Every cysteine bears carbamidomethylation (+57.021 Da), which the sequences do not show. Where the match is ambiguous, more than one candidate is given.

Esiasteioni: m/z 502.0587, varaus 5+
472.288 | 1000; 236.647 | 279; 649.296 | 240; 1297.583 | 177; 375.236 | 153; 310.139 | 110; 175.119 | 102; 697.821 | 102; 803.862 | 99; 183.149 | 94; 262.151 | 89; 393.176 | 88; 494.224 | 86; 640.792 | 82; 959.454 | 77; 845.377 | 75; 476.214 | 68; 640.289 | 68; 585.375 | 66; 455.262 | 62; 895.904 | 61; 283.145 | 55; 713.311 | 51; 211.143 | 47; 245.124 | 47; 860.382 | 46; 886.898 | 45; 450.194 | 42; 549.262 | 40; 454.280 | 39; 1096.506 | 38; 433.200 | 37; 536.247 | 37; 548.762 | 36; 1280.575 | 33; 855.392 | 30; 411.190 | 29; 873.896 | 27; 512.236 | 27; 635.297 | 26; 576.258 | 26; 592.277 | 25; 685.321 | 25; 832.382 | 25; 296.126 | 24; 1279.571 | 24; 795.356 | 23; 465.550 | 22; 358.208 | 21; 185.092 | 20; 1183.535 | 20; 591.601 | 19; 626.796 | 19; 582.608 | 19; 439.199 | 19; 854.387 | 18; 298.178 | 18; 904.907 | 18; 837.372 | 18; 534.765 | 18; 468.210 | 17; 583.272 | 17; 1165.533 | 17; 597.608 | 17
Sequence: FYQHHFVHSNPPDTTLIPLSR (prob. 99%)
Modifications: none
Molecular formula: C116H168N32O31
Theoretical neutral mass: 2505.2553 Da
Mass error: +0.7 ppm
Bond coverage: 17 of 20
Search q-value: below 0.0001
Source protein: Dienelactone hydrolase (Carboxymethylenebutenolidase) (Rmet_3321, Q1LI33)
Species: Cupriavidus metallidurans
Observed mass: 2505.257 Da
Labelled peaks:
y4	472.288
y4++	236.647
b10++	649.296
b10	1297.583
y3	375.236
internal PPD	310.139
y1	175.119
b11++	697.821
b13++	803.862
internal IP-CO	183.149
y2	262.151
b10-NH3++	640.792
b7	959.454
b14-H2O++	845.377
b10-H2O++	640.289
y5	585.375
y4-NH3	455.262
b15-H2O++	895.904
a2	283.145
b5	713.311
internal IP	211.143
y2-NH3	245.124
b6	860.382
b8++ 13C	549.262
y4-H2O	454.280
b8	1096.506
b10+++	433.200
b13+++	536.247
b8++	548.762
b10-NH3	1280.575
internal PPDT	411.190
internal PPDTT	512.236
b4	576.258
b9++	592.277
a5	685.321
b10-H2O	1279.571
b13-NH3++	795.356
b11+++	465.550
y3-NH3	358.208
b9	1183.535
b3	439.199
b14++	854.387
internal PLS	298.178
b15++	904.907
b9-H2O++	583.272
b9-H2O	1165.533

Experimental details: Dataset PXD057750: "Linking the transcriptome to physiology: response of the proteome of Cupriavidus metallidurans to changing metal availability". organism=Cupriavidus metallidurans CH34. Sample conditions: medium: Tris-buffered mineral salt medium with sodium gluconate. The peptides come from proteins digested with trypsin. MS2 spectra: HCD, acquired on Orbitrap Exploris 480.